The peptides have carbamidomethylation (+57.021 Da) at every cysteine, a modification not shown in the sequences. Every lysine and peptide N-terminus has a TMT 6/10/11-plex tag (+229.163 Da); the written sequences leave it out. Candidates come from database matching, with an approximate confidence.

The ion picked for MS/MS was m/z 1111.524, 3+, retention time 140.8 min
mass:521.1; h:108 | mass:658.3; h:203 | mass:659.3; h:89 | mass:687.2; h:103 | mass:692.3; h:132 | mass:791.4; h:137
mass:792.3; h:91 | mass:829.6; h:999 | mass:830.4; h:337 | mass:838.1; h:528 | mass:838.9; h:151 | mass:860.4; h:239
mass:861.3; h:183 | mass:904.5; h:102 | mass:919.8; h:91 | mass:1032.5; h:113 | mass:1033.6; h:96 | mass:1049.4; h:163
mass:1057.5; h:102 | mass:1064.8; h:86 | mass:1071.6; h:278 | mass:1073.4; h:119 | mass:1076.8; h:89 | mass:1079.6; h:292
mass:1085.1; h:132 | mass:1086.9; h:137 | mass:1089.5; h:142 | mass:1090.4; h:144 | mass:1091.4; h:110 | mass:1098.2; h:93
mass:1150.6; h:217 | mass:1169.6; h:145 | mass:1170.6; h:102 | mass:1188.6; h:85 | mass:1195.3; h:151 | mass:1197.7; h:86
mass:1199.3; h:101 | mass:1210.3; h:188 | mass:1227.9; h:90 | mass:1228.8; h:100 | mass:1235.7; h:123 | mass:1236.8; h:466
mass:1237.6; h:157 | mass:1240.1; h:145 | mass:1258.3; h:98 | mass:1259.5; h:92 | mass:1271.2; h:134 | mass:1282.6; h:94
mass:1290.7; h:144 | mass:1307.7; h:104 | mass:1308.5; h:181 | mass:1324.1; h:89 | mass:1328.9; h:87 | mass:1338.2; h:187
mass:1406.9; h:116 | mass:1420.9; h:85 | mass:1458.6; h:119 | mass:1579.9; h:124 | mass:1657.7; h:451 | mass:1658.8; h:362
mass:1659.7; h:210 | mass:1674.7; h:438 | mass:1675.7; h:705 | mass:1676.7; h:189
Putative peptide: FWEVISDEHGIDPTGSYHGDSDLQ(deam)LER
Estimated confidence: outside chance, 25%
Other candidates: FWEVISDEHGIDPTGSYHGDSDLQLER isolated at M+1 - outside chance, 10%; something else - favoured, 65%
Observed mass: 3331.550 Da
Peak annotations (best match): 692.3 b3, 791.4 b4, 792.3 b4+i, 829.6 b12(2+), 838.1 y15(2+), 904.5 b5, 1049.4 y19(2+), 1150.6 b18(2+), 1235.7 b8, 1236.8 b20(2+), 1458.6 b24(2+), 1579.9 b26(2+), 1657.7 b12, 1658.8 b12+i, 1675.7 y15, 1676.7 y15+i

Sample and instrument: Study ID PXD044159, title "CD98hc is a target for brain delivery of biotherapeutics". In terms of species, the sample is from Homo sapiens. Digestion was done with trypsin. The measurements used Orbitrap Fusion as the mass spectrometer and CID for fragmentation. Fragment m/z values are accurate only to about 0.5.